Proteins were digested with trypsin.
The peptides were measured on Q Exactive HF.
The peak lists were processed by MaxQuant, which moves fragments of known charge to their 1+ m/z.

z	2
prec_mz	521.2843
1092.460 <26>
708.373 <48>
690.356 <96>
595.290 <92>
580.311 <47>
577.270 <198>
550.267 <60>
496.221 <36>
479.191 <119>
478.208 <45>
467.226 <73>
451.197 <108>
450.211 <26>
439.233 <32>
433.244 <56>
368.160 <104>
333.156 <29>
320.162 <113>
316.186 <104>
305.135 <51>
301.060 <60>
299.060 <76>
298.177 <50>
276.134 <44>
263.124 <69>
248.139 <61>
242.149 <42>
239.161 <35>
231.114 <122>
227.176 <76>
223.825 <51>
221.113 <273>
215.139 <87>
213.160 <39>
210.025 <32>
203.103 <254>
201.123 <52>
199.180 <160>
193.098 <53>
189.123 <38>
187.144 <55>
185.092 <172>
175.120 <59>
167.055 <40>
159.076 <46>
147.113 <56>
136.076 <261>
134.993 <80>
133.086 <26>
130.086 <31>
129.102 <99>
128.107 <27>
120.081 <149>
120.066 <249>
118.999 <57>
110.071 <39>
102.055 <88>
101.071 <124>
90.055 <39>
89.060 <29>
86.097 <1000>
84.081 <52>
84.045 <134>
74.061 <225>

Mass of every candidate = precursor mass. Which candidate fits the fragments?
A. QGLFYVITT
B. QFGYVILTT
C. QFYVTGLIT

B - QFGYVILTT.

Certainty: secure
Labelled peaks: T immonium 74.061 | Q-NH3 immonium 84.045 | L/I immonium 86.097 | a1 101.071 | y1-H2O 102.055 | y1 120.066 | F immonium 120.081 | Y immonium 136.076 | int. LT-CO 187.144 | int. IL-CO 199.180 | y2-H2O 203.103 | int. VI 213.160 | int. LT 215.139 | y2 221.113 | int. IL 227.176 | a2 248.139 | b2 276.134 | y3-H2O 316.186 | int. GYV 320.162 | b3 333.156 | int. FGY 368.160 | int. GYVI 433.244 | b4-H2O 478.208 | b4-NH3 479.191 | b4 496.221 | b5 595.290 | b6-H2O 690.356 | b6 708.373